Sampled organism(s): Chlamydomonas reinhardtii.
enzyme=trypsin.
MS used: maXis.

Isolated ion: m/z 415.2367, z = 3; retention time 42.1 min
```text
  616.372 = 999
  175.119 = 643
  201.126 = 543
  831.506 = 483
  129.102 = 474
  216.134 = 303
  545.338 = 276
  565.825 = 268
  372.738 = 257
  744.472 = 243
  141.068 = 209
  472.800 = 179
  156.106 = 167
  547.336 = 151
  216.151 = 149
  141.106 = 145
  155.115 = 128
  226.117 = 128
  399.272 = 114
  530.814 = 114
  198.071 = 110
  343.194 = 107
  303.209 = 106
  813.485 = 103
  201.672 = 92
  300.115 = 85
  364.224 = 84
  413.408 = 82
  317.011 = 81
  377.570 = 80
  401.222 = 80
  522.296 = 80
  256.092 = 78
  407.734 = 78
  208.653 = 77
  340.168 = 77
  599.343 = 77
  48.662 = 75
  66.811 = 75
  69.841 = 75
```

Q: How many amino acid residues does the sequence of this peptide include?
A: Residues: 11.

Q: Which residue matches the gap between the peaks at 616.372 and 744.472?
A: For a gap of 128.100, the match is lysine (K), with residue mass 128.095.

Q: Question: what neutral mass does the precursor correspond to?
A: Applying (m/z − 1.00728) × 3 yields 1242.688 Da.

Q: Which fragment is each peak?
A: y1+ = 175.119; y3++ = 208.653; internal SK = 216.134; b3+ = 300.115; y2+ = 303.209; y6-NH3++ = 364.224; y6++ = 372.738; y3-NH3+ = 399.272; y8++ = 472.800; y4+ = 545.338; y10++ = 565.825; y5-NH3+ = 599.343; y5+ = 616.372; y6+ = 744.472; y7-H2O+ = 813.485; y7+ = 831.506

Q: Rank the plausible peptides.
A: [Acetyl]-AADISKAELKR
Reliability: 99%
Other candidates: none close

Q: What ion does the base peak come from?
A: Peak m/z 616.372 -> y5+: the last 5 residues (AELKR), charge 1+.

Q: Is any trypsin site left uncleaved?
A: After K6 and K10; 2 in total.

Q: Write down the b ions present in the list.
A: b3.